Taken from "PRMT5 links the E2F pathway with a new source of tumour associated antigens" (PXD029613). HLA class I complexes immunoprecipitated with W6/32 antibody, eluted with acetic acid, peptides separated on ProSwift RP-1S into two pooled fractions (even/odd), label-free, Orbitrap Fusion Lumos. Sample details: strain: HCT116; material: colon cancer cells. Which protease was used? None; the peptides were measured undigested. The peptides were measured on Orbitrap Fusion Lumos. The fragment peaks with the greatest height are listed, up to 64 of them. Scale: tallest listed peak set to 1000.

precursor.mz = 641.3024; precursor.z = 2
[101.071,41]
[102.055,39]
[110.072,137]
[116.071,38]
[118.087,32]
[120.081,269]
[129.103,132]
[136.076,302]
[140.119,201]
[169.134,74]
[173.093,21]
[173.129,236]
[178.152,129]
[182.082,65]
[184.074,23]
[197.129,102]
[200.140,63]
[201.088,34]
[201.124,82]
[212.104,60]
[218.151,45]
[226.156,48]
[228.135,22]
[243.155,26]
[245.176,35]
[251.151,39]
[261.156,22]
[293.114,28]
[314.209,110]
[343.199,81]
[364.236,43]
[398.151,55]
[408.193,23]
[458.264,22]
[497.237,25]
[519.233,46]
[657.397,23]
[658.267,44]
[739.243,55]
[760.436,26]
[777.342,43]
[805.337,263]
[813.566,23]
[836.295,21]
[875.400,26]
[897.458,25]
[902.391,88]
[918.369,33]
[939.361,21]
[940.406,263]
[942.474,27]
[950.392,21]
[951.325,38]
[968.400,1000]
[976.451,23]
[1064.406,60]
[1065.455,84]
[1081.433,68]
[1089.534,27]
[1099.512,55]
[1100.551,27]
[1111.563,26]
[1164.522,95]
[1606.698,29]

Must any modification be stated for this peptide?
No reportable modification.

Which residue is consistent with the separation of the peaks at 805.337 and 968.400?
Measured gap 163.063 versus residue mass 163.063: a match to tyrosine (Y).

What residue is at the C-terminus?
V (valine).

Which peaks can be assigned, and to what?
y1 +V at 118.087; y3 +PV at 314.209; b3 +MEH at 398.151; b5 +PY at 658.267; b6 +F at 805.337; b7 +Y at 968.400; b8 +P at 1065.455; b9 +V at 1164.522; b7-H2O at 950.392; a6 at 777.342; a7 at 940.406; internal-PV-CO at 169.134; internal-PV at 197.129; internal-PYF at 408.193; E immonium at 102.055; H immonium at 110.072; F immonium at 120.081; Y immonium at 136.076

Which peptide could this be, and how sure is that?
MEHPYFYPVV
Chance of being right: 99%
Next best: none in contention

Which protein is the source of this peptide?
Casein kinase II subunit alpha' (CSNK2A2, P19784), residues 320 to 329.

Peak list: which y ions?
y1 and y3.